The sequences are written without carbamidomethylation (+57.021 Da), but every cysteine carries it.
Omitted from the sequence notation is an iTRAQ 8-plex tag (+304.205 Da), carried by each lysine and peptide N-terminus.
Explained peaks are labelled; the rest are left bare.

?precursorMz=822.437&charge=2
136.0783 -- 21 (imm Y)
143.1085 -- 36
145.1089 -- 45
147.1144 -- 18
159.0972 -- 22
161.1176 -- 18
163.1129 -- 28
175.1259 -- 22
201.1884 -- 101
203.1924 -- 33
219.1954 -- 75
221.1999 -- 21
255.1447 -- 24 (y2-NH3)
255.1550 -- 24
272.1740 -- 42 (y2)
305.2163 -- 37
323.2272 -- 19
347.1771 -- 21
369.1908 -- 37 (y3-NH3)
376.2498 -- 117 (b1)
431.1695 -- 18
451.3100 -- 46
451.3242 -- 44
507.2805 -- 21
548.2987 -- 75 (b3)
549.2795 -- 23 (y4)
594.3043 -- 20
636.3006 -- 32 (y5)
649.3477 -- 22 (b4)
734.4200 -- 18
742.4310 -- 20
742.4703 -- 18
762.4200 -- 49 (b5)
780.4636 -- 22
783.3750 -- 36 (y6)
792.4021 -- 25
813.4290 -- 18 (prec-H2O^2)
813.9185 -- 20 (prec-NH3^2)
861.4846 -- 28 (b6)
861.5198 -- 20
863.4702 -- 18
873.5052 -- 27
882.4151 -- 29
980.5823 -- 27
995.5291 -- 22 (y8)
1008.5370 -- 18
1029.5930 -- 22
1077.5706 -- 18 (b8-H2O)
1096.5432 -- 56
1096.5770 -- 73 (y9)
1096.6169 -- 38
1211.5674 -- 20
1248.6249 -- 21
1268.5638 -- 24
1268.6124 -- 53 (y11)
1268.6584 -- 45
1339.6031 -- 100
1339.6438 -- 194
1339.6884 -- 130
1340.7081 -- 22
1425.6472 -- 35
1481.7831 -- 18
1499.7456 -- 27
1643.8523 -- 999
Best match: AGDTLVFSYNPR (prob. 99%)
Molecular formula: C67[13C]7H114N19[15N]O22; Backbone bonds with an ion: 8 of 11; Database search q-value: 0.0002; Observed mass: 1642.859 Da; Order not fixed by the main ion series: G2-D3, Y9-N10, P11-R12

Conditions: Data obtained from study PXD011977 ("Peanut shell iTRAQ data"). The sample was obtained from Arachis hypogaea. The sample: run type: fraction series; material: shell; extract: high-pH reversed-phase peptide fraction; itraq channels: mixed treatment conditions. The proteins had been digested by trypsin. MS/MS acquired on TripleTOF 5600.